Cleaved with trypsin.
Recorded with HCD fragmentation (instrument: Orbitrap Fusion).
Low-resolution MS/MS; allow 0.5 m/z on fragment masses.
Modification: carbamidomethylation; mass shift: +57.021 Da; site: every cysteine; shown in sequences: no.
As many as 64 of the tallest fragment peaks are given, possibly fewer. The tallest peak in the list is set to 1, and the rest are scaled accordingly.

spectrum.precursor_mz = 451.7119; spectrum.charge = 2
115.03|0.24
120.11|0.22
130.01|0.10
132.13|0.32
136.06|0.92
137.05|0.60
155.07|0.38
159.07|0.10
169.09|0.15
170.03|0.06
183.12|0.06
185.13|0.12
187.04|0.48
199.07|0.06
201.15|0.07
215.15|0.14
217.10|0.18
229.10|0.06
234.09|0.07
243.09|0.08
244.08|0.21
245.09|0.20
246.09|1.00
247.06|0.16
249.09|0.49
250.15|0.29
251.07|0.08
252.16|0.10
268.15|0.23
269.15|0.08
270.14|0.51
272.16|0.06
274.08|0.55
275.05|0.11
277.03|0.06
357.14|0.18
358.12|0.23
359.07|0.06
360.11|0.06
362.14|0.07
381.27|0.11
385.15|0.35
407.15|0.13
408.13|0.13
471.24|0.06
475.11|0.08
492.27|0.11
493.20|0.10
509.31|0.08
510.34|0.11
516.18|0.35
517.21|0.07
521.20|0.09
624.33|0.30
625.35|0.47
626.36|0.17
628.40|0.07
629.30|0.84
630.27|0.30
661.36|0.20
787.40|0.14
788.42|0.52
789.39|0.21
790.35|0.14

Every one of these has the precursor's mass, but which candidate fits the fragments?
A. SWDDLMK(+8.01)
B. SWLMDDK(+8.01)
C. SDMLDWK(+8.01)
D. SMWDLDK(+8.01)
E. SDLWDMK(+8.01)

(B)
Match counts for b and y ions: 4 for A, 7 for B, 2 for C, 3 for D and 2 for E.

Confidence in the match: 0.99
Explained peaks: 155.07: y1, 159.07: imm W, 246.09: a2, 252.16: y2-H2O, 270.14: y2, 274.08: b2, 385.15: y3, 408.13: y6²⁺, 516.18: y4, 517.21: y4 M+1, 629.30: y5, 630.27: y5 M+1